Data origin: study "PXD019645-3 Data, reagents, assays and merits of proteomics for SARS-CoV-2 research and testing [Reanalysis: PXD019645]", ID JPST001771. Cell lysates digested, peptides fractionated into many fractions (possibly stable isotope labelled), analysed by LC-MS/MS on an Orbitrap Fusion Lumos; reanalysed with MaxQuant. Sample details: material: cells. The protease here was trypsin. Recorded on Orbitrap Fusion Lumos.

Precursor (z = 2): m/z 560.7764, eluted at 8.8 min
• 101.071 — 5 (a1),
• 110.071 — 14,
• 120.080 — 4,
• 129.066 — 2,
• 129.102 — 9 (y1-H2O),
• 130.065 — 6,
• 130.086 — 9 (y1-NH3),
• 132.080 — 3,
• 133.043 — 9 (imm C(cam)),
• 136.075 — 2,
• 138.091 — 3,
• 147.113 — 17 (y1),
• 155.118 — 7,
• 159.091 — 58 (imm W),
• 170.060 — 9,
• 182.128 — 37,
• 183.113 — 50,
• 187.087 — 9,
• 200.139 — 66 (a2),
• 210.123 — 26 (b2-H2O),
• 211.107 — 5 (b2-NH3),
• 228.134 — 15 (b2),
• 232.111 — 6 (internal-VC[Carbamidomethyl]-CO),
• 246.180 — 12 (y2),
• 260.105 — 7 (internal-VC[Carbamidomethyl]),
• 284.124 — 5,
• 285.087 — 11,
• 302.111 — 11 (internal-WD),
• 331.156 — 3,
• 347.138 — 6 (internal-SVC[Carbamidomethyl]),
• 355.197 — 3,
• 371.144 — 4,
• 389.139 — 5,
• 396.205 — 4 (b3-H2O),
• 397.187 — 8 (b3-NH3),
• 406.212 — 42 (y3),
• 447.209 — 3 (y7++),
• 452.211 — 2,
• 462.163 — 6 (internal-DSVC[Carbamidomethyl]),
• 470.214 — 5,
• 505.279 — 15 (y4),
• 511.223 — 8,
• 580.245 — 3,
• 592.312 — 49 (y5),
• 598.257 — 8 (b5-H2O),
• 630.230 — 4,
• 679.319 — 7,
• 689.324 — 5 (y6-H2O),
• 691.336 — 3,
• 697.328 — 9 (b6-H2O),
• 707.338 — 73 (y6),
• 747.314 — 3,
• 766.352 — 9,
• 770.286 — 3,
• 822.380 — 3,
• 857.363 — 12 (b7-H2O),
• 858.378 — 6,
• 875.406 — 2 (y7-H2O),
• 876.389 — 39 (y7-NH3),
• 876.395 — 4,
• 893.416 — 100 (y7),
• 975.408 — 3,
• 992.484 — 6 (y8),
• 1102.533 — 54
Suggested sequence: QVWDSVC[Carbamidomethyl]VK
Conf.: 99%
Other possibilities: none
PTMs: carbamidomethylation on C7
Error: -0.0 ppm
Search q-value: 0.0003
Precursor neutral mass: 1119.538 Da